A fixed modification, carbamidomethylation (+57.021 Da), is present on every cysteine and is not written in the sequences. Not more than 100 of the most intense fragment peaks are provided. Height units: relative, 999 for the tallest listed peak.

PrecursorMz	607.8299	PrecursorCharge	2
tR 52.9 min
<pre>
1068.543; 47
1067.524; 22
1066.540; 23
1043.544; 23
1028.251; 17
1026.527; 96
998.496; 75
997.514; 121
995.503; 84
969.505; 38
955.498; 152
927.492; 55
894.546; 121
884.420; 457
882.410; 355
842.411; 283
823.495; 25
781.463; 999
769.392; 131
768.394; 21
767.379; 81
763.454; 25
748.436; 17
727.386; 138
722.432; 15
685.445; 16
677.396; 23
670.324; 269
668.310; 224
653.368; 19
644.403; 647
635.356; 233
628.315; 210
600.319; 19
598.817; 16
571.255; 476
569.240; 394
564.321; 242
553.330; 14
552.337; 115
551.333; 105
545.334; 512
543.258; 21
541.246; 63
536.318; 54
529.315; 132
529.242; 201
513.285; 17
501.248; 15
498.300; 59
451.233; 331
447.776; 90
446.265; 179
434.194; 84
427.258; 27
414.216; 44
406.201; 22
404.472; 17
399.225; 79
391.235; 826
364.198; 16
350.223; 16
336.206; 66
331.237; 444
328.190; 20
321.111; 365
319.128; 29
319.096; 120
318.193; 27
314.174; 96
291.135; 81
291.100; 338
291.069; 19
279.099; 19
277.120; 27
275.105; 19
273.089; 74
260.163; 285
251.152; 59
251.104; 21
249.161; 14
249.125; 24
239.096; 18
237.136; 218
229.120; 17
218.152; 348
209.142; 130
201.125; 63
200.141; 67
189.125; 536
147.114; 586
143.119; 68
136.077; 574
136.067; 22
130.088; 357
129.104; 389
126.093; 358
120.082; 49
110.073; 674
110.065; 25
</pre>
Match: [Acetyl]-DYIHVVDLAK (confidence 99%)
Protein match: UDP-glucose 4-epimerase (GALE, Q14376) | Taxon: Homo sapiens | Residues whose order the peaks leave open: none
Fragment assignments:
781.463,y7
391.235,y7^2+
110.073,immonium H
644.403,y6
147.114,y1
136.077,immonium Y
545.334,y5
571.255,b4
884.420,b7
331.237,y3
129.104,y1-H2O
321.111,b2
130.088,y1-NH3
218.152,y2
451.233,HVVD internal
670.324,b5
237.136,HV internal
446.265,y4
529.315,y9^2+
769.392,b6
209.142,HV-CO internal
894.546,y8
997.514,b8
314.174,VVD internal
447.776,y8^2+
434.194,b3
399.225,VDLA internal
200.141,y2-H2O
336.206,HVV internal
201.125,y2-NH3
251.152,IH internal
1068.543,b9
414.216,YIH internal
969.505,a8
427.258,VVDL internal
763.454,y7-H2O
406.201,a3
543.258,a4
328.190,VDL internal
513.285,YIHV internal
229.120,DL internal
350.223,IHV internal

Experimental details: The material is from Homo sapiens. Proteins were proteolysed with trypsin. The spectra were recorded with HCD fragmentation.